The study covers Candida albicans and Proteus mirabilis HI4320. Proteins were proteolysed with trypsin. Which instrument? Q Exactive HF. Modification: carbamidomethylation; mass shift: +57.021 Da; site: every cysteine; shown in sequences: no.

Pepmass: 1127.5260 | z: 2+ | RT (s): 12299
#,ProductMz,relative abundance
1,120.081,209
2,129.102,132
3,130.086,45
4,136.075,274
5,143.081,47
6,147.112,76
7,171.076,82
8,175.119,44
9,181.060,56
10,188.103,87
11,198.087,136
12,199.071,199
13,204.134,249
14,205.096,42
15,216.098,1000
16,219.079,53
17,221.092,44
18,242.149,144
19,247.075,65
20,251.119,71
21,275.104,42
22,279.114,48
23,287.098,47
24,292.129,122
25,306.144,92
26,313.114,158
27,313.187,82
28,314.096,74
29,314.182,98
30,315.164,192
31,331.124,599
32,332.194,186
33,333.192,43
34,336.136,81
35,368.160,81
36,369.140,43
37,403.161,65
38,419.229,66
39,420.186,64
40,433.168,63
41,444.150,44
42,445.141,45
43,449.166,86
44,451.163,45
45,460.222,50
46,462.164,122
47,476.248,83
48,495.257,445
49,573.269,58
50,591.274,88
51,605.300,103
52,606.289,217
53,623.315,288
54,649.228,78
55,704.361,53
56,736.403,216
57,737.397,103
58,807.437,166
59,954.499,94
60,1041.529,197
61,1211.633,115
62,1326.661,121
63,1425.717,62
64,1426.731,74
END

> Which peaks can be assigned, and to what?
147.112 is y_1 +K, 204.134 is y_2 +G, 332.194 is y_3 +Q, 495.257 is y_4 +Y, 623.315 is y_5 +Q, 736.403 is y_6 +L, 807.437 is y_7 +A, 954.499 is y_8 +F, 1041.529 is y_9 +S, 1211.633 is y_11 +GL, 1326.661 is y_12 +D, 1425.717 is y_13 +V, 216.098 is b_2 +NT, 331.124 is b_3 +D, 462.164 is b_4 +M, 129.102 is y_1-H2O, 130.086 is y_1-NH3, 314.182 is y_3-H2O, 315.164 is y_3-NH3, 606.289 is y_5-NH3, 704.361 is y_13-H2O++, 198.087 is b_2-H2O, 199.071 is b_2-NH3, 313.114 is b_3-H2O, 314.096 is b_3-NH3, 444.150 is b_4-H2O, 445.141 is b_4-NH3, 649.228 is b_6-NH3, 188.103 is a_2, 205.096 is int FG, 219.079 is int DM-CO, 221.092 is int GY, 242.149 is int LQ, 247.075 is int DM, 251.119 is int MF-CO, 279.114 is int MF, 292.129 is int QY, 306.144 is int SFA, 313.187 is int ALQ, 336.136 is int MFG, 368.160 is int FGY, 419.229 is int LSFA, 420.186 is int QYQ, 451.163 is int DMFG, 476.248 is int ALQY, 120.081 is imm(F), 136.075 is imm(Y), 1426.731 is y_13 13C

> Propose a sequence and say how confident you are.
NTDMFGYVDGLSFALQYQGK (99%)

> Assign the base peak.
That's b_2 at m/z 216.098, in other words the first 2 residues (NT), charge 1+.

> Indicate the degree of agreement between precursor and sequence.
m/z (calc) = 1127.5279; error = -1.7 ppm.